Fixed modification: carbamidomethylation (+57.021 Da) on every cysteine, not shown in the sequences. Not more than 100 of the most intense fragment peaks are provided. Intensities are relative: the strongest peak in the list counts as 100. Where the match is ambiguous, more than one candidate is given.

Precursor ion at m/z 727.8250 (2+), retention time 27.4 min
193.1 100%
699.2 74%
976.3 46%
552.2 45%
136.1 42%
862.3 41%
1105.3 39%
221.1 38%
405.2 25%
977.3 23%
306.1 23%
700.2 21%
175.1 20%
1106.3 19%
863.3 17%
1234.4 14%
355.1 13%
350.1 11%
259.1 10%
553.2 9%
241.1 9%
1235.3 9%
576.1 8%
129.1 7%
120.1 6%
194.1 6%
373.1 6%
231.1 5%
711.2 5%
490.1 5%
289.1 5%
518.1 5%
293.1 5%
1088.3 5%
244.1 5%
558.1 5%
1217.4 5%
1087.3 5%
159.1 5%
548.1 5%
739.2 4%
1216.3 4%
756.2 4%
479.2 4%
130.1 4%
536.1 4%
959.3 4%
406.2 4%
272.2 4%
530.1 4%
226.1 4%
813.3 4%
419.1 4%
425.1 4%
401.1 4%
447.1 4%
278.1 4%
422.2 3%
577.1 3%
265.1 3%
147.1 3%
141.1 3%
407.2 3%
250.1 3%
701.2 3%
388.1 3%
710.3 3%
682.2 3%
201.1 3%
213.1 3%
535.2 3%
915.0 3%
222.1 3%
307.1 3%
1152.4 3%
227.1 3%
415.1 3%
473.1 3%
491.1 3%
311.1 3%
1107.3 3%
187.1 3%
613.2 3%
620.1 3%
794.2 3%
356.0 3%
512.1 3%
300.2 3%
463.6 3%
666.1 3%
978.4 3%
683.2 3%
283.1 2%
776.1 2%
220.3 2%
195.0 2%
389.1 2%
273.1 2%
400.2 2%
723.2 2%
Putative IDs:
#1 GYEENYFFVMR (prob. 99%)
PTMs: none; Mass error: +1.2 ppm; Bonds covered: 9 of 10; Protein's organism: Drosophila melanogaster; Observed mass: 1453.635 Da; Residues the ladder does not order: G1-Y2
Assigned peaks: 120.1 [F immonium], 136.1 [Y immonium], 175.1 [y1], 193.1 [a2], 221.1 [b2], 289.1 [y2-NH3], 306.1 [y2], 350.1 [b3], 388.1 [y3-NH3], 405.2 [y3], 406.2 [y3 isotope], 479.2 [b4], 535.2 [y4-NH3], 552.2 [y4], 553.2 [y4 isotope], 576.1 [b5-NH3], 577.1 [b5-NH3 isotope], 699.2 [y5], 700.2 [y5 isotope], 739.2 [b6-NH3], 756.2 [b6], 862.3 [y6], 863.3 [y6 isotope], 976.3 [y7], 977.3 [y7 isotope], 1105.3 [y8], 1106.3 [y8 isotope], 1234.4 [y9], 1235.3 [y9 isotope]

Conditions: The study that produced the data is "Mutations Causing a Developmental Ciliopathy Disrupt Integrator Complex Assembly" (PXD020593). Species listed for the study: Drosophila melanogaster and Homo sapiens. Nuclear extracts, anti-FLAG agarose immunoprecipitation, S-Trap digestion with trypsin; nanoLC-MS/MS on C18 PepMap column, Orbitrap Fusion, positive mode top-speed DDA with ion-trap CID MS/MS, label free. The sample: strain: S2. Enzymatic digestion was performed using trypsin. For these measurements the instrument was Orbitrap Fusion. Fragment tolerance: 0.5 m/z.